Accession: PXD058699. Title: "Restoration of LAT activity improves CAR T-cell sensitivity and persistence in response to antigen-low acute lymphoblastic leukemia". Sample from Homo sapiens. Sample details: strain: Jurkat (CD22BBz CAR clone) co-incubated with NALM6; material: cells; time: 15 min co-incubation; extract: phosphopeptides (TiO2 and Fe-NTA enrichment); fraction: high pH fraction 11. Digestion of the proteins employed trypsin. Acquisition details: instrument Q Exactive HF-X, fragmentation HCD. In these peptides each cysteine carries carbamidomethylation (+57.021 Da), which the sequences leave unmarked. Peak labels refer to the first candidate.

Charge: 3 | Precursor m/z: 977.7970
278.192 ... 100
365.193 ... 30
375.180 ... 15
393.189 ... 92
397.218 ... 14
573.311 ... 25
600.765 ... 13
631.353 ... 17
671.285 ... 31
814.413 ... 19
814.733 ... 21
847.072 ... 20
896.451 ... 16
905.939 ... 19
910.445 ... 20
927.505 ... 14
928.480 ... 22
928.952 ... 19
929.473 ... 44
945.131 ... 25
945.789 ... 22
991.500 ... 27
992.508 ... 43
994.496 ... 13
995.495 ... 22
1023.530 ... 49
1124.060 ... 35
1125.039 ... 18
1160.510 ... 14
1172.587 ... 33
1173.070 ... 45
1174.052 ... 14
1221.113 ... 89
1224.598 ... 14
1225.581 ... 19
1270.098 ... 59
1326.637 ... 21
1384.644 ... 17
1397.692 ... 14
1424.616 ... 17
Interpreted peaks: y2 = 278.192 | a4 = 365.193 | b4-H2O = 375.180 | b4 = 393.189 | y5-H3PO4 = 573.311 | y5 = 671.285 | y16-H3PO4^2 = 905.939 | b9 = 910.445 | precursor-H3PO4^3 = 945.131 | b10 = 1023.530 | y20-H3PO4^2 = 1124.060 | y21-H3PO4^2 = 1172.587 | y22-H3PO4^2 = 1221.113 | y22^2 = 1270.098
Sequence: TPGHPPPPEIPSELGACDFEK(+4)PES(ph)PR(+6)
P(correct): 0.90
Competing matches: none
Error: +4.7 ppm
Matched intensity: 54%
Cleavages seen: 5 of 25
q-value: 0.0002
Protein's organism: Homo sapiens
Order not fixed by the main ion series: T1-H4, P5-E9, P11-K21, P22-S24, P25-R26